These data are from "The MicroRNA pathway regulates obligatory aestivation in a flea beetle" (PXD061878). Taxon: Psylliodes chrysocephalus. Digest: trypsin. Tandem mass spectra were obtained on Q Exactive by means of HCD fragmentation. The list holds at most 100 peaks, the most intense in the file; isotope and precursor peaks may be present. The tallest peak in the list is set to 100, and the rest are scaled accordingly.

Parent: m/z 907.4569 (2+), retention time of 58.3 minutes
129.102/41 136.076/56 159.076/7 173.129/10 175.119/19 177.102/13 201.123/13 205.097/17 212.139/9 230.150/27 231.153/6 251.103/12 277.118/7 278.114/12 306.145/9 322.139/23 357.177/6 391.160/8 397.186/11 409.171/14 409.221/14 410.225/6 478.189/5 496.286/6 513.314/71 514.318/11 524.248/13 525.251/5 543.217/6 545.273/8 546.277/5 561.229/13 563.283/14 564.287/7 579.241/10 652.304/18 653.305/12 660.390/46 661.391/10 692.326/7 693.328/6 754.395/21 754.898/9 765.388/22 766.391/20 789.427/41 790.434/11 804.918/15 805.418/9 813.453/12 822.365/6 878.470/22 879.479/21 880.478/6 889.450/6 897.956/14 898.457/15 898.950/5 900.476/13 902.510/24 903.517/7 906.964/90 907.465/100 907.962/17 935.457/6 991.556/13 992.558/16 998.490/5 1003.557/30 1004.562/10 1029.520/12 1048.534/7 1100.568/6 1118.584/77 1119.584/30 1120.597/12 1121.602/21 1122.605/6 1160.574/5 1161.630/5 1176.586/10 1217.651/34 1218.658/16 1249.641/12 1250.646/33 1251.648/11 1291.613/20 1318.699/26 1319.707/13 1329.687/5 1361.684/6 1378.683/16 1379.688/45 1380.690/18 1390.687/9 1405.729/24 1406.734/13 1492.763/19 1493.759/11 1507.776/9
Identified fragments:
175.12,y1 +R
513.31,y4 +PQI
789.43,y6 +EF
902.51,y7 +L
1003.56,y8 +T
1118.58,y9 +D
1217.65,y10 +V
1318.70,y11 +T
1405.73,y12 +S
1492.76,y13 +S
159.08,b2 +SA
322.14,b3 +Y
409.17,b4 +S
496.29,y4-NH3
1100.57,y9-H2O
391.16,b4-H2O
478.19,b5-H2O
579.24,b6-H2O
173.13,int TV-CO
201.12,int TV
251.10,int YS
277.12,int EF
136.08,Imm-Y
514.32,y4 isotope
790.43,y6 isotope
903.52,y7 isotope
1004.56,y8 isotope
1119.58,y9 isotope
1120.60,y9 2nd isotope
1218.66,y10 isotope
1319.71,y11 isotope
1406.73,y12 isotope
1493.76,y13 isotope
Match: SAYSSTVDTLEFPQIR [99%]
Matched intensity: 39%; Backbone bonds with an ion: 11 of 15; From protein: ATP-citrate synthase (PSYICH_LOCUS3022, A0A9P0CK62); Residues: 575-590; Protein's organism: Psylliodes chrysocephalus; Measured neutral mass: 1812.899 Da; Order not shown by the fragments: S1-A2, E11-F12, P13-I15
Likely co-fragmented peptide: GYGFVDFESPAAAEGAVK, charge 2, m/z 907.93; its peaks: b3 278.11, b5 524.25, y10 900.48, y11 1029.52, y12 1176.59, y13 1291.61, y14 1390.69